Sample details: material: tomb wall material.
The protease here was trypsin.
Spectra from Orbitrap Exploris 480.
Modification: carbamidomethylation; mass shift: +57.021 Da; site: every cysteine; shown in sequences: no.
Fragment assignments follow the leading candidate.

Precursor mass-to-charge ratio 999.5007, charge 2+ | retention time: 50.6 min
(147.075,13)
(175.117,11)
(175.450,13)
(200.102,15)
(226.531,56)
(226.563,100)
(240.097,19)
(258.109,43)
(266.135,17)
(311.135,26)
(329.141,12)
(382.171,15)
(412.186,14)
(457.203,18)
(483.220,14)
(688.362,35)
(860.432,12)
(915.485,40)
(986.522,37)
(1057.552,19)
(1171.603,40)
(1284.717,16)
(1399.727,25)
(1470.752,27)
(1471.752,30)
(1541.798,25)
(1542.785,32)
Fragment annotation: {"688.362": "y6", "915.485": "y9", "986.522": "y10", "1057.552": "y11", "1171.603": "y12", "1399.727": "y14", "1470.752": "y15", "1541.798": "y16", "258.109": "b3", "457.203": "b5", "240.097": "b3-18", "200.102": "int QA", "1471.752": "y15+i"}
Plausible peptides: {"GAEQAAADINAAGGINGEQIK": "strong"}
Elemental formula: C82H136N26O32; Error: +2.7 ppm; Intensity explained: 52%; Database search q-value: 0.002; Observed mass: 1996.987 Da; Stretches of unproven order: G1-E3, Q4-A5, D8-I9, G13-I15, N16-K21